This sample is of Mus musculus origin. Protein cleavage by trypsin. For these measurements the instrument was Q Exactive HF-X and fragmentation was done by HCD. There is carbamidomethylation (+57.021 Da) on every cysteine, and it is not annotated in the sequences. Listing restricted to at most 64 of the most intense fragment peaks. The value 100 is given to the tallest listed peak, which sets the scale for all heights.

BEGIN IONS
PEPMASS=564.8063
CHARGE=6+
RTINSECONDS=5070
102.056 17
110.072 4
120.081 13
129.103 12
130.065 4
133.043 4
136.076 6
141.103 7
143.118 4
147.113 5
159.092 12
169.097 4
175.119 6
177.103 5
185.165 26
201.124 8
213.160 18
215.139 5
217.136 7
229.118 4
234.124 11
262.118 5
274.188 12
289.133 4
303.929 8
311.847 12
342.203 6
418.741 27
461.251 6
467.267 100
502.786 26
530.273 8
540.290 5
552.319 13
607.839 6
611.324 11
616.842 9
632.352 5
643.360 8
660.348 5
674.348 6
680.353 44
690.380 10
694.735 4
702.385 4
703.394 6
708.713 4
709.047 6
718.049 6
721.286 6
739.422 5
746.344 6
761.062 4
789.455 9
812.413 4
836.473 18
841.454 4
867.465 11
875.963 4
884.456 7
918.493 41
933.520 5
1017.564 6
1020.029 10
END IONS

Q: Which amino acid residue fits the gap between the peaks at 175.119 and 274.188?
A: The difference is 99.069, which corresponds to valine (V), residue mass 99.068.

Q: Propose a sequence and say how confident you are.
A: CKAAVLWELHKPFTIEDIEVAPPKAHEVR
Reliability: firm

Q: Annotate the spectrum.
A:
  175.119 y1
  274.188 y2
  540.290 y4
  611.324 y5
  739.422 y6
  836.473 y7
  418.741 y7^2
  933.520 y8
  467.267 y8^2
  311.847 y8^3
  502.786 y9^2
  552.319 y10^2
  616.842 y11^2
  289.133 b2
  530.273 b5
  643.360 b6
  841.454 b14^2
  1020.029 b17^2
  680.353 b17^3
  718.049 b18^3
  761.062 b19^3
  607.839 y11-18^2
  812.413 b7-17
  660.348 b11-17^2
  133.043 a1
  141.103 internal-AP-28
  169.097 internal-AP
  185.165 internal-VL-28
  201.124 internal-DI-28
  213.160 internal-VL
  215.139 internal-TI
  229.118 internal-DI
  342.203 internal-IEV
  102.056 Imm-E
  110.072 Imm-H
  120.081 Imm-F
  159.092 Imm-W

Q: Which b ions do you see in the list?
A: b2, b5, b6, b14, b17, b18 and b19.

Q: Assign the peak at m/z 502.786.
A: It is y9^2 at m/z 502.786: the last 9 residues (APPKAHEVR), charge 2+.